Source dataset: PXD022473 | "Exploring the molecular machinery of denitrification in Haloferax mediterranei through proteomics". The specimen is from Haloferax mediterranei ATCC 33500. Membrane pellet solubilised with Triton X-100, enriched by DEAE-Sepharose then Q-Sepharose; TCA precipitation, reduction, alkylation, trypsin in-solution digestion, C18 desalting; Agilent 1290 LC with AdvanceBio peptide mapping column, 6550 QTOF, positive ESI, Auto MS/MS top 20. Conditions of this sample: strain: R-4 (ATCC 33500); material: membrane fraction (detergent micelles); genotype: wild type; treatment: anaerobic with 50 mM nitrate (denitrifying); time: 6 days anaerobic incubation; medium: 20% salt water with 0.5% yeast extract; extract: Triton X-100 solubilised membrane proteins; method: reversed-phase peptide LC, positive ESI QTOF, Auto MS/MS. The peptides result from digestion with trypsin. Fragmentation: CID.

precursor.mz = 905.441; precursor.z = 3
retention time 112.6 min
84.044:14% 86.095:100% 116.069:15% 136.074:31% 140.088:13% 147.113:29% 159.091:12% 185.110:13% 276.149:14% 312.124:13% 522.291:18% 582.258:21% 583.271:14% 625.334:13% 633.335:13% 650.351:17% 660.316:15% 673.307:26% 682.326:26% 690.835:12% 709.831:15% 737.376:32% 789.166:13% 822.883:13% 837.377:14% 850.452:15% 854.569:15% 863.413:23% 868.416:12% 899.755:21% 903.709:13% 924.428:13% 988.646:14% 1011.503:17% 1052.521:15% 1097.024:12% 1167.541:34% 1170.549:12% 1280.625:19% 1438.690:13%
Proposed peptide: DLKDEYVENGLSAIDDSLSQFVEK
Estimated probability: 0.99
Close rivals: n/a
PTMs: none; Calculated mass: 2713.2970 Da; Explained intensity: 69%; Protein's organism: Haloferax mediterranei; Order not fixed by the main ion series: D1-V7, E8-G10, D16-S17, V22-E23
Annotation: y1+ at 147.113, y4+ at 522.291, y5+ at 650.351, y6+ at 737.376, y7+ at 850.452, y9+ at 1052.521, y10+ at 1167.541, y11+ at 1280.625, y13+ at 1438.690, b7+ at 863.413, b10++ at 582.258, b12++ at 682.326, b20++ at 1097.024, b21++ at 1170.549, y5-NH3+ at 633.335, b5-H2O+ at 583.271, b12-H2O++ at 673.307, b15-H2O++ at 822.883, b17-NH3++ at 924.428, p-NH3+++ at 899.755, Imm-E-H2O at 84.044, Imm-L/I at 86.095, Imm-Y at 136.074